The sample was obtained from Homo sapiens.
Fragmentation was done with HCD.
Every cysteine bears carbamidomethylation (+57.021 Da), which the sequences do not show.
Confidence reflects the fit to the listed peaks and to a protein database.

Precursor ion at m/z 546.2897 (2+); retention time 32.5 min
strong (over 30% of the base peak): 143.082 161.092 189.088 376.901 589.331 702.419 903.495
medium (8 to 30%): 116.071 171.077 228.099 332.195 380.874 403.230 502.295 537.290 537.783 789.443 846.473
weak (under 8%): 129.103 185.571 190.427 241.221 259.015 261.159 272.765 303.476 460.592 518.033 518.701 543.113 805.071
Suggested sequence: STGGSLSVAAGGK - 0.99
Modifications: none
Chemical formula: C44H78N14O18
Error: +2.7 ppm
Share of listed intensity explained: 76%
Observed mass: 1090.565 Da
Fragment ions:
ion	m/z
y11	903.495
y7	589.331
a2	161.092
internal AA	143.082
b2	189.088
y8	702.419
y5	403.230
y4	332.195
y10	846.473
y9	789.443
precursor-NH3 2+	537.783
y6	502.295
precursor-H2O 2+	537.290
b3-H2O	228.099
b2-H2O	171.077
y1-H2O	129.103
y3	261.159